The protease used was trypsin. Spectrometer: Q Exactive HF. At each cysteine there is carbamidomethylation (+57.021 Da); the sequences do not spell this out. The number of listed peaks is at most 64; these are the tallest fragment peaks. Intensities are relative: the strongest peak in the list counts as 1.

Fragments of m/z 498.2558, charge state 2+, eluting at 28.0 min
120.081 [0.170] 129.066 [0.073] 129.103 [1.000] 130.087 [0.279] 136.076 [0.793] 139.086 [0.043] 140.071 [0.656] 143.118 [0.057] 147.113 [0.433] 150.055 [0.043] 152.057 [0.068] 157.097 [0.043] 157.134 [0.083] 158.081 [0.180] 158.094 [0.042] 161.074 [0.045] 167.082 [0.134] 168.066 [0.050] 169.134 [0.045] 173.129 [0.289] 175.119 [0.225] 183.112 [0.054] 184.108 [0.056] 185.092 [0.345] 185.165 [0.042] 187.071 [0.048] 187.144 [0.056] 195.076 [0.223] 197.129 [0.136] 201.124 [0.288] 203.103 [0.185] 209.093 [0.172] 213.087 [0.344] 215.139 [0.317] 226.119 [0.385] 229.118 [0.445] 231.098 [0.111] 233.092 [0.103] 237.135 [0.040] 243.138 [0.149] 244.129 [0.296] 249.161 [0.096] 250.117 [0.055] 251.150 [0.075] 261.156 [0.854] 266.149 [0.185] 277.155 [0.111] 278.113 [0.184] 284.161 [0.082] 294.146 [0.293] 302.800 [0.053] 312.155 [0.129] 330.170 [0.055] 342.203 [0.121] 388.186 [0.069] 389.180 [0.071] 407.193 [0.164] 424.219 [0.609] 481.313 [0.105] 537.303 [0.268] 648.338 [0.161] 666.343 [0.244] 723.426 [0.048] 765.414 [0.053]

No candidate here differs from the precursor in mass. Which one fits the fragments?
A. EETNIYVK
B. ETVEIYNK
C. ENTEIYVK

B - ETVEIYNK. b and y ion matches: 1 for A, 8 for B and 1 for C.

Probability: 0.99
Peaks accounted for:
129.103	y1-H2O
130.087	y1-NH3
136.076	Imm-Y
147.113	y1
203.103	a2
213.087	b2-H2O
231.098	b2
244.129	y2-NH3
261.156	y2
312.155	b3-H2O
330.170	b3
342.203	internal VEI
407.193	y3-NH3
424.219	y3
537.303	y4
648.338	y5-H2O
666.343	y5
765.414	y6